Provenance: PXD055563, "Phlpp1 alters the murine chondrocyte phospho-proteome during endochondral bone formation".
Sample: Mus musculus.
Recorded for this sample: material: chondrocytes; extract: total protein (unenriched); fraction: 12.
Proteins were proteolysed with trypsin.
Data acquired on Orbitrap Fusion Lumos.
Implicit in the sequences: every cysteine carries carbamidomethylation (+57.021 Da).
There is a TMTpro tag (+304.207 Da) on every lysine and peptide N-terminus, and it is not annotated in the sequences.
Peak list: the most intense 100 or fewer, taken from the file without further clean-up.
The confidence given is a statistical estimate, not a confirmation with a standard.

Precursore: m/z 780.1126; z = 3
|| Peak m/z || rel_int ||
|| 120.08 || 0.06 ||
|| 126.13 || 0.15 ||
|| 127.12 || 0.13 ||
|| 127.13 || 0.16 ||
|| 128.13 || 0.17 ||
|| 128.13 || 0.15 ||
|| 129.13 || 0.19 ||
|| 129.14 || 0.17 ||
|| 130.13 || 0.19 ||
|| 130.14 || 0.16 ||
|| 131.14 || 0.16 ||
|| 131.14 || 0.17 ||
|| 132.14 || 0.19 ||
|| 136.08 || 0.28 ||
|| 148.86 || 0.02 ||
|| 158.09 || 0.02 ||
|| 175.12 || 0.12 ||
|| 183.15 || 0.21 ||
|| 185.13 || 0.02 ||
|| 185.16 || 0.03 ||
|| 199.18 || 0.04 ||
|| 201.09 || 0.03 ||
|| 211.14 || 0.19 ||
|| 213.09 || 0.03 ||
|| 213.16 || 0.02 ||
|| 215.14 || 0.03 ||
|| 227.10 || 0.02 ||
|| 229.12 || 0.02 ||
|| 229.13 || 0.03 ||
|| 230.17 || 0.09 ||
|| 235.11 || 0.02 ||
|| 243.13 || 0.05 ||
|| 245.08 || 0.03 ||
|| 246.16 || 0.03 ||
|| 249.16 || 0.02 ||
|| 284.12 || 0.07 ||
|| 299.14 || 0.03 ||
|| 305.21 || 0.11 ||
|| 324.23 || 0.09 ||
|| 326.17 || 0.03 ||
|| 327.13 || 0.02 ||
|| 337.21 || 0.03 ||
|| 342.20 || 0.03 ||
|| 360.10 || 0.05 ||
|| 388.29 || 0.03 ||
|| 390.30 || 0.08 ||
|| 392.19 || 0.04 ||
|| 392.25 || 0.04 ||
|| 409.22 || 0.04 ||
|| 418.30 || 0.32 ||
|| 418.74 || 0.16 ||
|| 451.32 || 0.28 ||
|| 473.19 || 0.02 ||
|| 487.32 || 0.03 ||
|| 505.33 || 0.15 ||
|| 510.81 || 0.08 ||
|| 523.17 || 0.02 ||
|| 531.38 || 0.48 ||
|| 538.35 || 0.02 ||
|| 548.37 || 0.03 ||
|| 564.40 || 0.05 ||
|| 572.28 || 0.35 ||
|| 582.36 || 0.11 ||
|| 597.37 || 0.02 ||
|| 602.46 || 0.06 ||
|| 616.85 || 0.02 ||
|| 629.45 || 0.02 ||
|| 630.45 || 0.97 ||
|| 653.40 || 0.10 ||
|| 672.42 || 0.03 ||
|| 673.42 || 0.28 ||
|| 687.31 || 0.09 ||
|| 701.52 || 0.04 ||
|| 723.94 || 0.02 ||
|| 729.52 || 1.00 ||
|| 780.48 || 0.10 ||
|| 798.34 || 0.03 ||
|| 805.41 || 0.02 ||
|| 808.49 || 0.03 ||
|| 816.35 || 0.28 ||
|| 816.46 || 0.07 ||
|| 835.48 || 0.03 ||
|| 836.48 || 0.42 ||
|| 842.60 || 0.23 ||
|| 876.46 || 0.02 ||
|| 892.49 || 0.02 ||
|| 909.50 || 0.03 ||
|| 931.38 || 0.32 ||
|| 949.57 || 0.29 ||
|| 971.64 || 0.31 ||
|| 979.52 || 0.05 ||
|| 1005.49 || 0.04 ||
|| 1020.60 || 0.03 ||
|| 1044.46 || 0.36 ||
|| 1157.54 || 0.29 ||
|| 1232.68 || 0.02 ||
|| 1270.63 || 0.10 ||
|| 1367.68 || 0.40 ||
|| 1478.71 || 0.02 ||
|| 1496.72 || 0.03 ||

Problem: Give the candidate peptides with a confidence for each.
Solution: ILVVIEPLLIDEDYYAR, probability 0.99

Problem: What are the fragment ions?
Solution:
y1 175.12
y2 246.16
y3 409.22
y4 572.28
y5 687.31
y6 816.35
y7 931.38
y8 1044.46
y9 1157.54
y10 1270.63
y11 1367.68
y12 1496.72
y13(2+) 805.41
b1 418.30
b2 531.38
b3 630.45
b4 729.52
b5 842.60
b6 971.64
y1-NH3 158.09
y2-NH3 229.13
y3-NH3 392.19
y6-H2O 798.34
y12-H2O 1478.71
a1 390.30
a3 602.46
a4 701.52
int PL-CO 183.15
int LV-CO 185.16
int PL 211.14
int LV 213.16
int IE-CO 215.14
int EP 227.10
int ID 229.12
int YA 235.11
int IE 243.13
int DE 245.08
int YY-CO 299.14
int PLL 324.23
int YY 327.13
int VIE 342.20
int DED 360.10
int IDED 473.19
int DEDY 523.17
immonium Y 136.08
cleaved tag 305.21
reporter 126.13
reporter 127.12
reporter 127.13
reporter 128.13
reporter 128.13
reporter 129.13
reporter 129.14
reporter 130.13
reporter 130.14
reporter 131.14
reporter 131.14
reporter 132.14

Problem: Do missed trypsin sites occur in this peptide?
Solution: No missed cleavages.